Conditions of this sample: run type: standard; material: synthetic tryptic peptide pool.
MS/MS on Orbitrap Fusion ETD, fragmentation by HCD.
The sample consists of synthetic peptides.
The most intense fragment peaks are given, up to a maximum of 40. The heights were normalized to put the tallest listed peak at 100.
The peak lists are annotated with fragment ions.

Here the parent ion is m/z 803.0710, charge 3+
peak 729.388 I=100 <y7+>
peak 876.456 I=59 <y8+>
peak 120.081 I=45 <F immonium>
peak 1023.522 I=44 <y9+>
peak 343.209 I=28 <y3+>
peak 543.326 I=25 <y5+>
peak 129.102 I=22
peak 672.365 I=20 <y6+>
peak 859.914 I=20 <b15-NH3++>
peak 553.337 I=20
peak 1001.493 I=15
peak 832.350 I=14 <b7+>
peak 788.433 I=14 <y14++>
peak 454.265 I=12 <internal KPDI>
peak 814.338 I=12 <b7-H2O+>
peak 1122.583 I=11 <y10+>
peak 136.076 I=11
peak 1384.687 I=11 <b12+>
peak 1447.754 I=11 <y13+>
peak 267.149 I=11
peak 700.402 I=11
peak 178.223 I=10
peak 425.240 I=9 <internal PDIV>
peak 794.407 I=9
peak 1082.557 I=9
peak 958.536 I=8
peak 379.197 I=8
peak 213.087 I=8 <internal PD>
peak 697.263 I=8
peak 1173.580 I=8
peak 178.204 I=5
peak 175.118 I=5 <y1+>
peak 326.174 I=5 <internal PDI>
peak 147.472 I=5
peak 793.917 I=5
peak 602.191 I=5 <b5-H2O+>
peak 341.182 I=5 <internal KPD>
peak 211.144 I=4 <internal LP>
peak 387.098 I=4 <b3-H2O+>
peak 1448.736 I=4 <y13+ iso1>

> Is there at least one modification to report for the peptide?
Affirmative: carbamidomethylation on C3.

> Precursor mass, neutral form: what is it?
Neutral mass: 2406.191 Da; formula: (m/z − 1.00728) × 3.

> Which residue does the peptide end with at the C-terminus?
Arginine (R)

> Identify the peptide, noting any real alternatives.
{"EDC[Carbamidomethyl]QSLVKPDIVFFGESLPAR": "99%"}